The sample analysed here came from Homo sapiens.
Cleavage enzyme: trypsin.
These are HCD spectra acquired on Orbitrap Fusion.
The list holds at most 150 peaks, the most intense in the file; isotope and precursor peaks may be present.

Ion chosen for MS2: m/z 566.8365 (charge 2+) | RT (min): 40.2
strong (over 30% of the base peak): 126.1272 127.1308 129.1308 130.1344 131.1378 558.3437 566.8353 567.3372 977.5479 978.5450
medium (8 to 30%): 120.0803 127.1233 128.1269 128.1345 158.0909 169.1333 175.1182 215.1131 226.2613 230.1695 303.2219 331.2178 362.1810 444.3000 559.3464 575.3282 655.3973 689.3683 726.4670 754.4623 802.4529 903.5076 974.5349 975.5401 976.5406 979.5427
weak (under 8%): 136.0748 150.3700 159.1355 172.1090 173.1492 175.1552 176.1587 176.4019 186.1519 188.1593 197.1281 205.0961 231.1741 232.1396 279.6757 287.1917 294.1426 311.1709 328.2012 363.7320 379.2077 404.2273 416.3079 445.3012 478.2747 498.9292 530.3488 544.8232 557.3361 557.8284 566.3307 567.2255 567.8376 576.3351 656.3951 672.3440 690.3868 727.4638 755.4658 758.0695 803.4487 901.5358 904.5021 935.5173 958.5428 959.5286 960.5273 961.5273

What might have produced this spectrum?
[TMT6plex]-TLNPVFGR
Est. probability: 99%

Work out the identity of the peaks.
175.1182 = y1 +R; 232.1396 = y2 +G; 379.2077 = y3 +F; 478.2747 = y4 +V; 575.3282 = y5 +P; 689.3683 = y6 +N; 802.4529 = y7 +L; 331.2178 = b1 +[TMT6plex]-T; 444.3000 = b2 +L; 558.3437 = b3 +N; 655.3973 = b4 +P; 754.4623 = b5 +V; 901.5358 = b6 +F; 158.0909 = y1-NH3; 215.1131 = y2-NH3; 362.1810 = y3-NH3; 672.3440 = y6-NH3; 303.2219 = a1; 416.3079 = a2; 530.3488 = a3; 726.4670 = a5; 557.8284 = precursor-H2O++; 566.8353 = precursor++; 169.1333 = internal-PV-CO; 197.1281 = internal-PV; 205.0961 = internal-FG; 311.1709 = internal-NPV; 120.0803 = imm F; 230.1695 = cleaved tag; 126.1272 = reporter ion; 127.1233 = reporter ion; 127.1308 = reporter ion; 128.1269 = reporter ion; 128.1345 = reporter ion; 129.1308 = reporter ion; 130.1344 = reporter ion; 131.1378 = reporter ion; 231.1741 = cleaved tag isotope; 445.3012 = b2 isotope; 559.3464 = b3 isotope; 567.3372 = precursor++ isotope; 567.8376 = precursor++ 2nd isotope; 576.3351 = y5 isotope; 656.3951 = b4 isotope; 727.4638 = a5 isotope; 755.4658 = b5 isotope

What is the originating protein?
Myoferlin (MYOF, Q9NZM1), residues 1597 to 1604.